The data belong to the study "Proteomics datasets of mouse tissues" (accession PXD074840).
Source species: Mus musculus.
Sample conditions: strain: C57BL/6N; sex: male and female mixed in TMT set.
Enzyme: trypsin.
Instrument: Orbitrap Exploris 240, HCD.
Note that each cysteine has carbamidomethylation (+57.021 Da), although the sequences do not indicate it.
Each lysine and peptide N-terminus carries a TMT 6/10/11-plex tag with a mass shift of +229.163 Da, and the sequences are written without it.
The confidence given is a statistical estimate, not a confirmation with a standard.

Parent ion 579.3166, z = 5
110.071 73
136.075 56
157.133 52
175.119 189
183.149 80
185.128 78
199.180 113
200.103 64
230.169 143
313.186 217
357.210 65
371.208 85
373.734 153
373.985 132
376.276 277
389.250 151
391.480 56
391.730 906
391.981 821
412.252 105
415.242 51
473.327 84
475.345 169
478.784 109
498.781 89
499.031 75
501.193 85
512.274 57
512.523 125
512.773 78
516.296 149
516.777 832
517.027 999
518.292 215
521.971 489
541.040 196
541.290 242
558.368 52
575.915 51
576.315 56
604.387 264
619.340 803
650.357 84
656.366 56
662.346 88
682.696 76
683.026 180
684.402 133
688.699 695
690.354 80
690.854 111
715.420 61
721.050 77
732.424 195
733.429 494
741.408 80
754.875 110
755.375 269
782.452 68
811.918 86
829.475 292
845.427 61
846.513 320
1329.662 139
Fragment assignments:
175.12 → y1 +R
389.25 → y3 +TI
518.29 → y4 +E
619.34 → y5 +T
732.42 → y6 +L
829.48 → y7 +P
415.24 → y7++
1329.66 → y12
741.41 → b4
371.21 → b4++
782.45 → b9++
521.97 → b9+++
650.36 → b13+++
688.70 → b14+++ +D
721.05 → b15+++ +P
575.92 → precursor-NH3^5
501.19 → internal PSSND
230.17 → whole tag
Possible sequences:
* RPEEPPRKDPSSNDPLTETIR, probability 90%
Elemental formula: C118[13C]8H208N34[15N]2O41
Monoisotopic mass: 2891.5507 Da
Precursor mass error: -1.4 ppm
Matched intensity: 30%
Source protein: Murinoglobulin-1 (Mug1, P28665)
Species: Mus musculus
Neutral mass: 2891.547 Da
Residues the ladder does not order: R1-E4, P5-D9, P10-N13, T19-I20